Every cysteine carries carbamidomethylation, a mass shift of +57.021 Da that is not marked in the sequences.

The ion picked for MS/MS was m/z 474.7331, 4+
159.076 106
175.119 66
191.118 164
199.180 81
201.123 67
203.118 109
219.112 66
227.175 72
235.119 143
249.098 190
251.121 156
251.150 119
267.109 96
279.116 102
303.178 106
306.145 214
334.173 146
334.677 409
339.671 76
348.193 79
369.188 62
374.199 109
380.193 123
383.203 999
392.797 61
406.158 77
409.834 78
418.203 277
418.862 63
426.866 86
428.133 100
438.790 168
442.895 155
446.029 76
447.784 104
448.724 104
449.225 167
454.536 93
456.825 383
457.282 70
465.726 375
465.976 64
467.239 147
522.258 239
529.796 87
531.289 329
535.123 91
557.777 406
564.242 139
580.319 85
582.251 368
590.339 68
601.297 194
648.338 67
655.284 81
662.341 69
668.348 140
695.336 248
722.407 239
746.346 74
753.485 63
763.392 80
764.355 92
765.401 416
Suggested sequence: EHLSDLSAFMPHLDAGR - 99%
Elemental formula: C82H126N24O26S; Precursor mass error: +2.0 ppm; Bond coverage: 13 of 16; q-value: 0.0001; Organism: Toxoplasma gondii; Measured neutral mass: 1894.903 Da; Residues the ladder does not order: E1-H2, S4-D5, A15-G16
Assigned peaks:
  175.119 y1+
  303.178 y3+
  418.203 y4+
  531.289 y5+
  668.348 y6+
  334.677 y6++
  765.401 y7+
  383.203 y7++
  448.724 y8++
  522.258 y9++
  557.777 y10++
  601.297 y11++
  267.109 b2+
  380.193 b3+
  582.251 b5+
  695.336 b6+
  374.199 y7-H2O++
  249.098 b2-H2O+
  564.242 b5-H2O+
  764.355 b7-H2O+
  159.076 int SA
  191.118 int AF-CO
  201.123 int LS
  219.112 int AF
  235.119 int PH
  251.121 int FM-CO
  251.150 int HL
  279.116 int FM
  306.145 int SAF

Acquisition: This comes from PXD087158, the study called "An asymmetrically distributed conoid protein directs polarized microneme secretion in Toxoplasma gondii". Source organism: Toxoplasma gondii ME49. Proximity-labelling proteomics in Toxoplasma gondii to map protein neighbourhoods of the inner conoid. CF5-TurboID samples were compared with cytosolic TurboID controls, and N- and C-terminal ICAT TurboID fusions were compared with matching controls, with two to three biological replicates each. Experimental condition: extract: streptavidin enrichment of biotinylated proteins, in-gel tryptic digest. Digestion: trypsin.